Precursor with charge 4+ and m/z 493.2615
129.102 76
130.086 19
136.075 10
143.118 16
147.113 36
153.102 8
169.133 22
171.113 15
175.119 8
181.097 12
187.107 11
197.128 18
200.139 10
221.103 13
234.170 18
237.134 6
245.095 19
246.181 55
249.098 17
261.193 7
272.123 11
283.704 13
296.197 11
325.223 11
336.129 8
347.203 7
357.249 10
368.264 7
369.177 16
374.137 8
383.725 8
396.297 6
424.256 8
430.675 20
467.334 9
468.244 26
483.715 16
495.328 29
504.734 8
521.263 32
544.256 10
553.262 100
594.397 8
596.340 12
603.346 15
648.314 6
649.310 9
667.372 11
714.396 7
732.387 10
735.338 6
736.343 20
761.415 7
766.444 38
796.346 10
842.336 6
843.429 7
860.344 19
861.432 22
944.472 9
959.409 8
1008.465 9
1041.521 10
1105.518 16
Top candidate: VAKPVVGDVPM(+15.99)EEGGKDVK
Confidence in the match: 99%
Chemical formula: C85H144N22O29S
Mass error: -1.1 ppm
Matched intensity: 70%
Observed mass: 1969.017 Da
Residues whose order the peaks leave open: V1-A2, K3-V5, G7-D8, G14-D17
Ion assignments: [(129.102, "y1-H2O"), (130.086, "y1-NH3"), (143.118, "a2"), (147.113, "y1"), (153.102, "b2-H2O"), (169.133, "PV-CO internal"), (171.113, "b2"), (197.128, "PV internal"), (200.139, "AK internal"), (245.095, "PM(+15.99) internal"), (246.181, "y2"), (272.123, "VGD internal"), (296.197, "PVV internal"), (325.223, "KPV internal"), (369.177, "y10+++"), (374.137, "PM(+15.99)E internal"), (383.725, "b8++"), (424.256, "b9-H2O++"), (467.334, "a5"), (468.244, "PVVGD internal"), (495.328, "b5"), (504.734, "y9++"), (521.263, "y10-CH4SO++"), (544.256, "y10-H2O++"), (553.262, "y10++"), (594.397, "b6"), (603.346, "y6"), (732.387, "y7"), (766.444, "b8"), (861.432, "y8"), (944.472, "y9-CH4SO"), (1008.465, "y9"), (1041.521, "y10-CH4SO"), (1105.518, "y10")]

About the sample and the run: Species sampled: Marchantia polymorpha. For digestion, trypsin was used. The mass spectrometer used was Orbitrap Exploris 480, with HCD as the fragmentation method.